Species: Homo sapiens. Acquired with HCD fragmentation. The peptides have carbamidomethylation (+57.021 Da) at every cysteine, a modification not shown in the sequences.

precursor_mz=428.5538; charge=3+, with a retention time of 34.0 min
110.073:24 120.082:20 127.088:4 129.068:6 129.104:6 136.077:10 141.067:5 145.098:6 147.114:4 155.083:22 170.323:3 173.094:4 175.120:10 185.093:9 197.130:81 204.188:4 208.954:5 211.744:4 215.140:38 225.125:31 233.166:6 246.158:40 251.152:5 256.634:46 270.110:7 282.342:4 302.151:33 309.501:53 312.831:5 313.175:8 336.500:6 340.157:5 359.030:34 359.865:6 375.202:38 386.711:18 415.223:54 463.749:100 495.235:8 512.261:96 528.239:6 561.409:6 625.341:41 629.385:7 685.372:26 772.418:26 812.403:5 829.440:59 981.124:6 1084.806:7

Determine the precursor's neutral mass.
The calculation (m/z − 1.00728) × 3 returns 1282.640 Da.

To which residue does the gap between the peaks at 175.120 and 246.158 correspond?
The interval measures 71.038 and matches alanine (A), residue mass 71.037.

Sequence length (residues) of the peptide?
11 residues in total.

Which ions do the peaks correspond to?
463.749 is y(8)++ | 512.261 is y(4) | 829.440 is y(7) | 415.223 is y(7)++ | 309.501 is y(8)+++ | 256.634 is y(4)++ | 625.341 is y(5) | 246.158 is y(2) | 215.140 is a(2) | 375.202 is y(3) | 302.151 is PGF internal | 225.125 is b(2)-H2O | 772.418 is y(6) | 110.073 is immonium H | 155.083 is PG internal | 120.082 is immonium F | 386.711 is y(6)++ | 175.120 is y(1) | 495.235 is y(4)-NH3 | 313.175 is y(5)++ | 270.110 is DPG internal | 812.403 is y(7)-NH3 | 251.152 is IH internal | 340.157 is b(3)-H2O | 127.088 is PG-CO internal

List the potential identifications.
1. ELDPGFIHEAR | near certain, 99%